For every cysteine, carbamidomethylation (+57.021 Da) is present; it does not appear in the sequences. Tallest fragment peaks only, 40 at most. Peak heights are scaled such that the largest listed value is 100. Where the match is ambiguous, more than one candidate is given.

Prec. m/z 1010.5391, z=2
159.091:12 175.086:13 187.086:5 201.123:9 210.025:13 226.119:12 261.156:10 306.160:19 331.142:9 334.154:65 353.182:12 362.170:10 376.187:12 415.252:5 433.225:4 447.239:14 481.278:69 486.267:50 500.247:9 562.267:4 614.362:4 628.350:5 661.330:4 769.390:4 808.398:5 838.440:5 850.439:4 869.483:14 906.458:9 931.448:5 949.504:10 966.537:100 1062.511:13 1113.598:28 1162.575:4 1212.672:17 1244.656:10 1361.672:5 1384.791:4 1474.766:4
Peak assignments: 261.156 is y2; 486.267 is y4; 614.362 is y5; 869.483 is y8; 966.537 is y9; 1113.598 is y10; 1212.672 is y11; 334.154 is b2; 447.239 is b3; 808.398 is b6; 949.504 is y9-NH3; 306.160 is a2; 226.119 is internal-PQ; 353.182 is internal-PPSA; 362.170 is internal-FDV; 376.187 is internal-LFD; 481.278 is internal-PPSAK; 562.267 is internal-WLFD; 159.091 is W immonium
Peptide: FWLFDVVFPPSAKPQNK
Probability correct: 0.98
Mods: none | Molecular formula: C100H142N22O23 | Monoisotopic mass: 2019.0618 Da | Precursor error: +0.9 ppm | Cleavages seen: 9 of 16 | Species: Salmo salar | Specificity: one end was not made by the enzyme

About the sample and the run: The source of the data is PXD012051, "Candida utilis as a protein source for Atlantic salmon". The sample was prepared from Salmo salar. Conditions of this sample: material: blood plasma. Enzyme: trypsin. The instrument in this experiment was Q Exactive.